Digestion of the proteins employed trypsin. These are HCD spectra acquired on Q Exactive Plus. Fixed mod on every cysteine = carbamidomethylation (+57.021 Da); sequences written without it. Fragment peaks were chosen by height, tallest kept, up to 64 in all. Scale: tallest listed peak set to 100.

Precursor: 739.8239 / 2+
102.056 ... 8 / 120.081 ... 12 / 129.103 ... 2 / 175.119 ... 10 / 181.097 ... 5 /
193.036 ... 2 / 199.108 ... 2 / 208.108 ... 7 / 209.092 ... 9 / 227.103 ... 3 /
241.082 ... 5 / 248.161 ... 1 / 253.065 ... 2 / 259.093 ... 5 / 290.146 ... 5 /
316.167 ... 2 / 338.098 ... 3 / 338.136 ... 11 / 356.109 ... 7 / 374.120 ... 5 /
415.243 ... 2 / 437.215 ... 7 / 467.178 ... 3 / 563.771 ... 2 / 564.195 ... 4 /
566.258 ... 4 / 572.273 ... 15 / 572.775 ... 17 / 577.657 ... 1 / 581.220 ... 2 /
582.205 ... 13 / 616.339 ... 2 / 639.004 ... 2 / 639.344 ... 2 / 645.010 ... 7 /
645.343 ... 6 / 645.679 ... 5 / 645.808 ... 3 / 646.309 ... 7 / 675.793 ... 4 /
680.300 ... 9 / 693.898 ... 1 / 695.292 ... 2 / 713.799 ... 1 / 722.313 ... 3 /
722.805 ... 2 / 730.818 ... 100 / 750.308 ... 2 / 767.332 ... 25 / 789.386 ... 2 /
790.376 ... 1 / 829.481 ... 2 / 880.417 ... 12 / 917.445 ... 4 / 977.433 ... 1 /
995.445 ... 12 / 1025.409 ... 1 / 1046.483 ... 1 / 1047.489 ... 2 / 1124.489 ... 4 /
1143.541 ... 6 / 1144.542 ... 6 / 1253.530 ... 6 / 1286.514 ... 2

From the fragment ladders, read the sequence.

Converting the precursor at m/z 739.8239 (2+) to neutral mass gives 1477.633 Da.

Stepping through the y ions from the C-terminus, beginning from water plus a proton (19.018):
y1 175.119: +156.101 = R
y2 290.146: +115.027 = D
y3 437.215: +147.069 = F
y4 566.258: +129.043 = E
y5 680.300: +114.042 = N
y6 767.332: +87.032 = S
y7 880.417: +113.085 = L/I
y8 995.445: +115.028 = D
y9 1124.489: +129.044 = E
y10 1253.530: +129.041 = E
Gap between the last y ion and the whole peptide (MH+): 225.11 = perhaps P + Q (order unknown)

Combined: [gap 225.11]EEDLSNEFDR. These steps give only the mass of each gap. L = Leu or Ile.

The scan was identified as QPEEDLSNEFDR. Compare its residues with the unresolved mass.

225.11 = QP (calculated 225.111)
Total: 1477.632 Da calculated, 1477.633 Da from the precursor.

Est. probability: 99%
Fragment assignments: imm(E) at 102.056, imm(F) at 120.081, y1 at 175.119, int. PE-CO at 199.108, b2-H2O at 208.108, b2-NH3 at 209.092, int. PE at 227.103, int. EE-H2O at 241.082, int. EE at 259.093, y2 at 290.146, b3-NH3 at 338.136, int. EED-H2O at 356.109, int. EED at 374.120, y3 at 437.215, b4-NH3 at 467.178, y4 at 566.258, b5-H2O at 581.220, b5-NH3 at 582.205, y11 2+ at 675.793, y5 at 680.300, b6-NH3 at 695.292, prec-H2O 2+ at 730.818, y6-NH3 at 750.308, y6 at 767.332, y7 at 880.417, y8-H2O at 977.433, y8 at 995.445, b9-NH3 at 1025.409, y9 at 1124.489, y10 at 1253.530, b11-H2O at 1286.514
Likely co-fragmented peptide: VSFPEGASNNDLAR, 2+, precursor 738.86. Ions: y7 at 789.386, y9 at 917.445, y10 at 1046.483, y11 at 1143.541